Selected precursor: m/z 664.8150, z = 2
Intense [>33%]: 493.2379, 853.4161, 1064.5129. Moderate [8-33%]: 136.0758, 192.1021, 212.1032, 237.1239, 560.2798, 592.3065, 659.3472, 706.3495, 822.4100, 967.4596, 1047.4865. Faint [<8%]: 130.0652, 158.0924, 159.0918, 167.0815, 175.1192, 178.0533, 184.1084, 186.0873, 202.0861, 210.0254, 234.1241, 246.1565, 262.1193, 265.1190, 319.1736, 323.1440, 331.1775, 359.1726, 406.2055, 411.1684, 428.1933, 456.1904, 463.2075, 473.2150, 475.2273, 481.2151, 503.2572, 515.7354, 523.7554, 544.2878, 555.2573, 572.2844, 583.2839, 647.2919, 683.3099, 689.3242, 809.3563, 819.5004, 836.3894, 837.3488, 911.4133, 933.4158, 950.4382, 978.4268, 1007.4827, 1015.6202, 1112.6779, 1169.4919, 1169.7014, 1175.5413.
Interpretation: YTPNFNVSSSGR (near certain)
Modifications: none
Chemical formula: C57H85N17O20
Monoisotopic mass: 1327.6157 Da
Mass error: -0.2 ppm
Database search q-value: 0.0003
Neutral mass: 1327.615 Da
Stretches of unproven order: S10-G11
Peak assignments: 1064.5129 y(10) | 853.4161 y(8) | 493.2379 y(5) | 967.4596 y(9) | 706.3495 y(7) | 212.1032 int. PN | 237.1239 a(2) | 592.3065 y(6) | 136.0758 Imm-Y | 1047.4865 y(10)-NH3 | 359.1726 int. PNF | 406.2055 y(4) | 473.2150 int. PNFN | 265.1190 b(2) | 950.4382 y(9)-NH3 | 184.1084 int. PN-CO | 572.2844 int. PNFNV | 583.2839 y(11)^2+ | 175.1192 y(1) | 262.1193 int. NF | 689.3242 y(7)-NH3 | 523.7554 y(10)-H2O^2+ | 319.1736 y(3) | 836.3894 b(7) | 475.2273 y(5)-H2O | 158.0924 y(1)-NH3 | 234.1241 int. NF-CO

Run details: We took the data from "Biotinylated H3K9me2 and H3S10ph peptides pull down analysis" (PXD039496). Sample from Mus musculus. Mouse spermatogonial stem cells were differentiated in vitro for 48 h by co-culture with testicular somatic cells, and lysates were used for pull-down with biotinylated histone H3 peptides. Unmodified H3, H3K9me2 and H3S10ph peptide baits (three replicates each) were compared to identify modification-specific binding proteins. Experimental condition: strain: EGFP-SSC cell line; material: spermatogonial stem cell lysate; treatment: H3K9me2 peptide bait; time: 48 h differentiation co-culture; extract: biotin-streptavidin peptide pull-down, on-bead digest. Digested with trypsin. Instrument used: Orbitrap Fusion Lumos. Fragment m/z values are singly charged equivalents where a charge could be assigned, and as recorded otherwise.